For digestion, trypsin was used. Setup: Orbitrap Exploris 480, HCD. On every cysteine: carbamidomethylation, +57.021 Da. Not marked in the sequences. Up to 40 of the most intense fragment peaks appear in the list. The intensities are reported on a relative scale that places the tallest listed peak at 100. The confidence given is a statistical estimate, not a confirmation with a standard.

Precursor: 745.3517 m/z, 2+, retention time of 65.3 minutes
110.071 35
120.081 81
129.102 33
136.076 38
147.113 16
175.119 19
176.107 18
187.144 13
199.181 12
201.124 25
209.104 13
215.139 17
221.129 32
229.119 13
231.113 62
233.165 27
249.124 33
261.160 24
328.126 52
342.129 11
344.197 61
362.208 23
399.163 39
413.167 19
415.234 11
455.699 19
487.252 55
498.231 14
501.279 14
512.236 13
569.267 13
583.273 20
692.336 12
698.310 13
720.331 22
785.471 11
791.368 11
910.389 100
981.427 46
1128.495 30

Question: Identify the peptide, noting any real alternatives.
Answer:
1. FTLFAPDEAVAHGD 0.99

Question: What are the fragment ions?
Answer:
110.071	immonium H
120.081	immonium F
187.144	internal TL-CO
209.104	internal AH
215.139	internal TL
221.129	a2
231.113	b2-H2O
233.165	internal LF-CO
249.124	b2
261.160	internal LF
328.126	y3
342.129	internal PDE
344.197	b3-H2O
362.208	b3
399.163	y4
413.167	internal APDE
455.699	y9++
498.231	y5
512.236	internal PDEAV
569.267	y6
583.273	internal PDEAVA
698.310	y7
910.389	y9
981.427	y10
1128.495	y11

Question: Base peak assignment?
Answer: Ion: y9. m/z: 910.389. Corresponds to the last 9 residues (PDEAVAHGD), charge 1+.

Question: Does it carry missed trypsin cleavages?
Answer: No missed cleavages.